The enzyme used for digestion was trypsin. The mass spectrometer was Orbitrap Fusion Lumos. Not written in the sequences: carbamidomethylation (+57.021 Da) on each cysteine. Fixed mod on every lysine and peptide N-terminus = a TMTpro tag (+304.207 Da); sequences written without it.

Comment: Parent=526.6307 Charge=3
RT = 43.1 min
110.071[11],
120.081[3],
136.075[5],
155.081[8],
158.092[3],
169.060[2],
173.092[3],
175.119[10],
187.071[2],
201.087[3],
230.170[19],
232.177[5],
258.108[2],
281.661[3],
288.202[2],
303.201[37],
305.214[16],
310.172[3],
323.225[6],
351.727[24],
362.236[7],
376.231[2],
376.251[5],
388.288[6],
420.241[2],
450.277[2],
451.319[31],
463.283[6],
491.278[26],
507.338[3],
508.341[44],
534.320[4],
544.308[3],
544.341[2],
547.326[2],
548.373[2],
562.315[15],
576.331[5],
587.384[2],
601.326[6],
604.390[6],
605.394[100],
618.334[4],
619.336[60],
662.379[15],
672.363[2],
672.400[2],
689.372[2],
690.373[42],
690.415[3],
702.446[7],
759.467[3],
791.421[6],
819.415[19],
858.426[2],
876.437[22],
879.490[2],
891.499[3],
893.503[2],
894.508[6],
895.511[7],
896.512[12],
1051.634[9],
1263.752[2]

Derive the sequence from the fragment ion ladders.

Precursor neutral mass is 1576.870 Da (m/z 526.6307, charge state 3+).

y series (read from the C-terminus; start 19.018, water plus a proton):
y1 451.319: +432.301 = K(+304.21)
y2 508.341: +57.022 = G
y3 605.394: +97.053 = P
y4 702.446: +97.052 = P
y5 759.467: +57.021 = G
Subtract the last y ion from the whole peptide (MH+): 818.41 = a gap, left open

b fragments, read from the N-terminus, starting with one proton (1.007):
b1 362.236: +361.229 = G with the terminal +304.21
b2 491.278: +129.042 = E
b3 562.315: +71.037 = A
b4 619.336: +57.021 = G
b5 690.373: +71.037 = A
b6 819.415: +129.042 = E
b7 876.437: +57.022 = G

It matches GEAGAEGPPGK, which is 1576.871 Da by calculation.

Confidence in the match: 0.99
Annotation: {"451.319": "y1", "508.341": "y2", "605.394": "y3", "303.201": "y3++", "702.446": "y4", "351.727": "y4++", "759.467": "y5", "544.308": "y9++", "362.236": "b1", "491.278": "b2", "562.315": "b3", "619.336": "b4", "690.373": "b5", "819.415": "b6", "876.437": "b7", "587.384": "y3-H2O", "601.326": "b4-H2O", "672.363": "b5-H2O", "858.426": "b7-H2O", "463.283": "a2", "534.320": "a3", "662.379": "a5", "791.421": "a6", "155.081": "internal GP", "169.060": "internal EG-H2O", "173.092": "internal EA-CO", "187.071": "internal EG", "201.087": "internal EA", "258.108": "internal EAG", "305.214": "whole tag"}